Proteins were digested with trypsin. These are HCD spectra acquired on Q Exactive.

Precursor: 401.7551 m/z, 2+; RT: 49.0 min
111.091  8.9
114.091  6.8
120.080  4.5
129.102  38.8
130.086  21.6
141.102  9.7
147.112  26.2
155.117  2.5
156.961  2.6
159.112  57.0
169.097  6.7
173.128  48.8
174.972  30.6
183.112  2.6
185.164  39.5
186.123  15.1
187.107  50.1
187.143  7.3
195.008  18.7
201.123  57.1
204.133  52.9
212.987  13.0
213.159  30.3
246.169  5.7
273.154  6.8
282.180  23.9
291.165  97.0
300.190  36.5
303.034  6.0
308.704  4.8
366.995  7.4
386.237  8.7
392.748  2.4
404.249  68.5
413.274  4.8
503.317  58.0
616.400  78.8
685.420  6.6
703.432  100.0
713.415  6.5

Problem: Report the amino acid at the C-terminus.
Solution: K, that is, lysine.

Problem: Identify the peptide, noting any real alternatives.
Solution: VSLVLSGK (prob. 99%)

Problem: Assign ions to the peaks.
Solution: 703.432 y7, 291.165 y3, 616.400 y6, 404.249 y4, 503.317 y5, 201.123 internal SL, 159.112 a2, 204.133 y2, 187.107 b2, 173.128 internal SL-CO, 185.164 internal LV-CO, 129.102 y1-H2O, 300.190 b3, 213.159 internal LV, 147.112 y1, 282.180 b3-H2O, 130.086 y1-NH3, 186.123 y2-H2O, 386.237 y4-H2O, 273.154 y3-H2O, 169.097 b2-H2O, 685.420 y7-H2O, 308.704 y6++, 413.274 internal SLVL, 183.112 internal SL-H2O, 392.748 precursor-H2O++

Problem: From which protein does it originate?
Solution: Cyanate hydratase (Bm10909, A0A0J9Y2G5), residues 151 to 158.

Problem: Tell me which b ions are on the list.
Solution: b2 and b3.

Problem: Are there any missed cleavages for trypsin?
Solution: No site was missed.